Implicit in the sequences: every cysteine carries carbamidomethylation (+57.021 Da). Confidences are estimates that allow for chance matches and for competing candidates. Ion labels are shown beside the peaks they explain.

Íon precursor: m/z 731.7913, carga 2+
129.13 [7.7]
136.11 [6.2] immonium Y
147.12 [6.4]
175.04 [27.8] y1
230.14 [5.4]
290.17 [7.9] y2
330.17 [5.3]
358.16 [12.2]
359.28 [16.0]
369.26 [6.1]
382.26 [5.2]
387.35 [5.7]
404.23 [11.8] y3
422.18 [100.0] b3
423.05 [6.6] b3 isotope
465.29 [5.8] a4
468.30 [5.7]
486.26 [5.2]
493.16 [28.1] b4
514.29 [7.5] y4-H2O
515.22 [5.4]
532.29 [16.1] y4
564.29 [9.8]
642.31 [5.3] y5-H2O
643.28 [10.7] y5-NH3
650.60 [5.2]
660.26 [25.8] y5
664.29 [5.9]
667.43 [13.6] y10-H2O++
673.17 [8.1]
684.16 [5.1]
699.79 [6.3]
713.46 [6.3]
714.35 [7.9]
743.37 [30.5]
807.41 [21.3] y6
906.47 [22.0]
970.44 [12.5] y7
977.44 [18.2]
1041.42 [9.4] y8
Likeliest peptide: [-17.0265]-QYM[+15.9949]AYM[+15.9949]QQNDR 99%
Molecular formula: C60H87N17O22S2 | Bond coverage: 8 of 10 | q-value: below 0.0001 | Observed mass: 1461.568 Da

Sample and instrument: The sample was sourced from Salmonella phage SPN3US. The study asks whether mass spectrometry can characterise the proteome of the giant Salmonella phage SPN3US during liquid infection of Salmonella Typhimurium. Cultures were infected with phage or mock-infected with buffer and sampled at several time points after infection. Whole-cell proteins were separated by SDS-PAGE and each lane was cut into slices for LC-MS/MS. Proteins were subjected to digestion with trypsin. Measured on Orbitrap Fusion Lumos. Fragments were measured at unit resolution, so match them within 0.5 m/z.